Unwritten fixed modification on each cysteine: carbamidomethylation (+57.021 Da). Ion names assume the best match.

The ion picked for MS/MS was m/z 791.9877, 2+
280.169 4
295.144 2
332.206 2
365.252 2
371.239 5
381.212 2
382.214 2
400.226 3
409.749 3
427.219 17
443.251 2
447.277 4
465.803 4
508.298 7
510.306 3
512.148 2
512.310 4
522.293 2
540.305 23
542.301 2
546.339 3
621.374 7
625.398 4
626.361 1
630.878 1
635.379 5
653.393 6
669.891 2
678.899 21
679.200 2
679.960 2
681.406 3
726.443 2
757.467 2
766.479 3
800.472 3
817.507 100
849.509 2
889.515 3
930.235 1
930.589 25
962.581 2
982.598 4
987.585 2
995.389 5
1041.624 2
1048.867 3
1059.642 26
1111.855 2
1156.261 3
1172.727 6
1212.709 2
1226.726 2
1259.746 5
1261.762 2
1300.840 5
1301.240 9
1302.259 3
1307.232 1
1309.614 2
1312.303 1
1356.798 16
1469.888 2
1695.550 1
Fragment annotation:
y3	371.24
y4	508.30
y5	621.37
y7	817.51
y8	930.59
y8²⁺	465.80
y9	1059.64
y10	1172.73
y11	1259.75
y12	1356.80
y12²⁺	678.90
y13	1469.89
b6	653.39
b7	766.48
b9	962.58
y7-NH3	800.47
y9-H2O	1041.62
y12-H2O²⁺	669.89
y13-H2O²⁺	726.44
b6-H2O	635.38
int PSLE	427.22
int SLEL	443.25
int PSLEL	540.31
int PVLHV	546.34
Call: ILPSLELPVLHVPR (prob. 0.99)
Modifications: none; Calculated mass: 1581.9606 Da; Cleavages seen: 10 of 13; Source protein: Apolipoprotein B-100 (APOB, P04114); Location: 3298-3311; Taxon: Homo sapiens; Termini: one end was not made by the enzyme

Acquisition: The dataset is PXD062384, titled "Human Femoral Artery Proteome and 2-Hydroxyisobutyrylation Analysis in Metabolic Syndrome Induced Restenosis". The sample was taken from Homo sapiens. Proteolysis: trypsin. Data were collected on timsTOF Pro. The software merged each recognised isotope cluster into one peak at charge 1.